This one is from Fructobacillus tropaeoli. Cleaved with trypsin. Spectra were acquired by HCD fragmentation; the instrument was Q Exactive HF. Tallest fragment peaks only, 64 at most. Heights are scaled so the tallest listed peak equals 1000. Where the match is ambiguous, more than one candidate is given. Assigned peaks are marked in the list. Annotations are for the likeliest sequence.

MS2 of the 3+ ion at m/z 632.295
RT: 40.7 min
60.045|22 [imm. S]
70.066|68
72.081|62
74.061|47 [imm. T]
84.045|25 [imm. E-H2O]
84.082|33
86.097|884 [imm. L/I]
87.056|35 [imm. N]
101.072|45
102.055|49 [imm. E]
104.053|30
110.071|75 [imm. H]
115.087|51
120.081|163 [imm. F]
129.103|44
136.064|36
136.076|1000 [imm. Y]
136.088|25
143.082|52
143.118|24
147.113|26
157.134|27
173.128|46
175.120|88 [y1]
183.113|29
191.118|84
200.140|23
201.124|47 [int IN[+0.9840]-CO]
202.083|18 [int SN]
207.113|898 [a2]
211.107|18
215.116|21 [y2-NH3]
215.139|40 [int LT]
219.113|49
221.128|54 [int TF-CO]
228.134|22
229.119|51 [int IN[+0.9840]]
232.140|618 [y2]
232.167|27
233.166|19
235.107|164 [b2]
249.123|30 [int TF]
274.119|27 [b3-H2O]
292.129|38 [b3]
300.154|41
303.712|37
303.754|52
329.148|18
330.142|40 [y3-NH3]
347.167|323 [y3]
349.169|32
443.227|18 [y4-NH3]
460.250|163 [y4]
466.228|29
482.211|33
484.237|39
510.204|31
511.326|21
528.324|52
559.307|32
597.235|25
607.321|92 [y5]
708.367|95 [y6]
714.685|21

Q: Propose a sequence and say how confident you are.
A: AYGSNNHSNELTFIN[+0.9840]GR, firm, 99%